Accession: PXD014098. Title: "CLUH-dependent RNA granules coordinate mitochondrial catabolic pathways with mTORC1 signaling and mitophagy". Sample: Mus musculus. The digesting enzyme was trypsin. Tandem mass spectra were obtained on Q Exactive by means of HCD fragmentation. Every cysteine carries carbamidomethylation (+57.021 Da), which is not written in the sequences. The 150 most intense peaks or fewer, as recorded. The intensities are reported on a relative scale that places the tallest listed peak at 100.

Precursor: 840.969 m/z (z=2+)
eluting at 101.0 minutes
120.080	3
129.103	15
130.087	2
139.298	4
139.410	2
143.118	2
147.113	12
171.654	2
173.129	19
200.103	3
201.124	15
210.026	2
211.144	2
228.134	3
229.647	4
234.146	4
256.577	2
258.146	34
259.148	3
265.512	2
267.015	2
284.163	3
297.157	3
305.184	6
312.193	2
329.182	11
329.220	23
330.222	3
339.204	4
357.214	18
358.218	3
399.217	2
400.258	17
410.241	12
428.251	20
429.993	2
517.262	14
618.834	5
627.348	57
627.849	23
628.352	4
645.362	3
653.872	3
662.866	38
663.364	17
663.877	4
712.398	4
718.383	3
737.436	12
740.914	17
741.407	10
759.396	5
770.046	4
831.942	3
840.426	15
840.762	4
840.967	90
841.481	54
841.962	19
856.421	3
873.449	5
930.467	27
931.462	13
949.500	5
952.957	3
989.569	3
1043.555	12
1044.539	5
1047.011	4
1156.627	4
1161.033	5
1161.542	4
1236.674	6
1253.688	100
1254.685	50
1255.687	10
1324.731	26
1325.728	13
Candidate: SLGVAPLLGNNKPDASK, 0.99
PTMs: none
Calculated monoisotopic mass: 1679.9206 Da
Share of listed intensity explained: 78%
Bond coverage: 14 of 16
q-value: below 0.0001
Source protein: Transport and Golgi organization protein 1 homolog (Mia3, Q8BI84)
Location: 559-575
Residues the ladder does not order: S1-L2, P13-D14
Fragment assignments:
1253.688  y12
840.967  precursor^2+
627.348  y12^2+
1254.685  y12 iso1
662.866  y13^2+
258.146  b3
930.467  y9
1324.731  y13
627.849  y12^2+ iso1
329.220  a4
428.251  b5
173.129  a2
357.214  b4
740.914  y15^2+
663.364  y13^2+ iso1
400.258  a5
201.124  b2
129.103  y1-H2O
517.262  y5
931.462  y9 iso1
1325.728  y13 iso1
1043.555  y10
147.113  y1
410.241  b5-H2O
1255.687  y12 iso2
1236.674  y12-NH3
305.184  y3
618.834  y12-NH3^2+
873.449  y8
759.396  y7
628.352  y12^2+ iso2
712.398  y14^2+
234.146  y2
339.204  b4-H2O
1156.627  y11
645.362  y6
228.134  GVA internal
358.218  b4 iso1
856.421  y8-NH3
259.148  b3 iso1
330.222  a4 iso1
130.087  y1-NH3
211.144  PL internal